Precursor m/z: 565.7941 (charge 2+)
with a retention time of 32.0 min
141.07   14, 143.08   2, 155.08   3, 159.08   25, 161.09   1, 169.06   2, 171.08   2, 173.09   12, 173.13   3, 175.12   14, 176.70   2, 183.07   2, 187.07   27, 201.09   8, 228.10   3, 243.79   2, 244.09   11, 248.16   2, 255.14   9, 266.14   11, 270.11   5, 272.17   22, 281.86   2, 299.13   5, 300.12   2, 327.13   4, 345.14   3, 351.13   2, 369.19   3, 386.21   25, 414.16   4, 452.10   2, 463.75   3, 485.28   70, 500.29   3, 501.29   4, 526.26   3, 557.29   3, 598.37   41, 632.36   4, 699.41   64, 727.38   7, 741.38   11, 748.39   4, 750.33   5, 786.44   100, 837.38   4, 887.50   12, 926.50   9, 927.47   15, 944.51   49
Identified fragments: y7 786.44, y4 485.28, y6 699.41, y9 944.51, y5 598.37, b2 187.07, y3 386.21, a2 159.08, y2 272.17, y1 175.12, y8 887.50, b3 244.09, y9-H2O 926.50, y2-NH3 255.14, b4-H2O 327.13, b5-H2O 414.16, y9-H2O^2 463.75, y3-NH3 369.19, b4 345.14, b2-H2O 169.06
Call: GEGTSTIVNPR, probability 0.99
Calculated mass: 1129.5728 Da | Share of listed intensity explained: 77% | Backbone bonds with an ion: 9 of 10 | Observed mass: 1129.574 Da

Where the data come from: Sample source (organism): Arabidopsis thaliana. Proteins were proteolysed with trypsin.